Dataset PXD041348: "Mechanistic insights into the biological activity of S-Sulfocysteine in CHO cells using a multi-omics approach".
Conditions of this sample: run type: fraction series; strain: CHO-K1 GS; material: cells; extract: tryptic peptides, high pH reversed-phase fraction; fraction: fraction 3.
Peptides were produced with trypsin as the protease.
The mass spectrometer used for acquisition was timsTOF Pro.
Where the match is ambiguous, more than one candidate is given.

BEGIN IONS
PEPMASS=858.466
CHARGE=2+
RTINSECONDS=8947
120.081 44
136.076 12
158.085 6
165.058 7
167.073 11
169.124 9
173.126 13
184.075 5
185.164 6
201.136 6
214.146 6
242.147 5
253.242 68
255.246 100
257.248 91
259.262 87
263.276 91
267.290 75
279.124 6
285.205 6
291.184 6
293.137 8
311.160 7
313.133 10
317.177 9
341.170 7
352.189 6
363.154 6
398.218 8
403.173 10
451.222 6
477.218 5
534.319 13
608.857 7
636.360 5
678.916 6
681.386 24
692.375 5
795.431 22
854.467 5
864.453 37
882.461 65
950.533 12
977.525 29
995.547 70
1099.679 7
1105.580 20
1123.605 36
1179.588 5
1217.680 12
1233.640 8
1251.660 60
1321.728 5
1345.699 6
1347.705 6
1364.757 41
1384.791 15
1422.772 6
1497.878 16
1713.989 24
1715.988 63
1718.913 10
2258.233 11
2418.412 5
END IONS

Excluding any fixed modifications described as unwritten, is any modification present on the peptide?
Yes. On the peptide: a TMTpro tag on the N-terminus.

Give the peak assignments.
352.189  y3 +VAY
534.319  b2 +(tmtpro)-TQ
681.386  b3 +F
795.431  b4 +N
882.461  b5 +S
995.547  b6 +L
1123.605  b7 +Q
1251.660  b8 +Q
1364.757  b9 +L
864.453  b5-18
977.525  b6-18
1233.640  b8-18
1347.705  b9-17
854.467  a5
120.081  F immonium
136.076  Y immonium

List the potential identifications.
(tmtpro)-TQFNSLQQLVAY (0.99)

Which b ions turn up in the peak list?
b2, b3, b4, b5, b6, b7, b8 and b9.